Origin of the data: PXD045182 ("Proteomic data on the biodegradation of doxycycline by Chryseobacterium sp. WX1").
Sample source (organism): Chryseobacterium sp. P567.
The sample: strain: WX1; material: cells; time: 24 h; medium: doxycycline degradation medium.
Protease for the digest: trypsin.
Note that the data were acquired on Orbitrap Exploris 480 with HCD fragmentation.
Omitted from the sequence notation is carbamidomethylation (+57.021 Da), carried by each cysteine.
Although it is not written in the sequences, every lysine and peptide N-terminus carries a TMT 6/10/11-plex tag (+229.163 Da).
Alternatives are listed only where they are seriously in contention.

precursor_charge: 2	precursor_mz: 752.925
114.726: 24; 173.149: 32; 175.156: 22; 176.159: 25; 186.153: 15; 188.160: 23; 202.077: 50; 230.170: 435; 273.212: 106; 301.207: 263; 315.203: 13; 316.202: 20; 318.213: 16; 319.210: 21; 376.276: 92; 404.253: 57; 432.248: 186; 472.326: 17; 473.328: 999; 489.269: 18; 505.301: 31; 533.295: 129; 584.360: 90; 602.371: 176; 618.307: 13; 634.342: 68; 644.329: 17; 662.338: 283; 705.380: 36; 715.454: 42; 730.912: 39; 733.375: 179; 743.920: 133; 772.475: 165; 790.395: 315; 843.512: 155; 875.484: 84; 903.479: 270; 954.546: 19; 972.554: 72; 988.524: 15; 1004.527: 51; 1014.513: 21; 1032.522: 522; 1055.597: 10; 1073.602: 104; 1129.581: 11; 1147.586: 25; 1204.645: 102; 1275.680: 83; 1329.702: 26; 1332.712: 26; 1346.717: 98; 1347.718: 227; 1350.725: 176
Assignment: AMTEAGIEPK
Est. probability: 99%
Modifications: only the fixed ones | Theoretical neutral mass: 1503.8373 Da | Bond coverage: 9 of 9 | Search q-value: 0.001 | Precursor neutral mass: 1503.835 Da | Residues the ladder does not order: none
Annotated peaks: [(230.170, "tag ion"), (273.212, "a_1"), (301.207, "b_1"), (376.276, "y_1"), (404.253, "a_2"), (432.248, "b_2"), (473.328, "y_2"), (505.301, "a_3"), (533.295, "b_3"), (584.360, "y_3-18"), (602.371, "y_3"), (634.342, "a_4"), (644.329, "b_4-18"), (662.338, "b_4"), (705.380, "a_5"), (715.454, "y_4"), (733.375, "b_5"), (743.920, "p-18^2"), (772.475, "y_5"), (790.395, "b_6"), (843.512, "y_6"), (875.484, "a_7"), (903.479, "b_7"), (954.546, "y_7-18"), (972.554, "y_7"), (1004.527, "a_8"), (1014.513, "b_8-18"), (1032.522, "b_8"), (1055.597, "y_8-18"), (1073.602, "y_8"), (1129.581, "b_9"), (1204.645, "y_9")]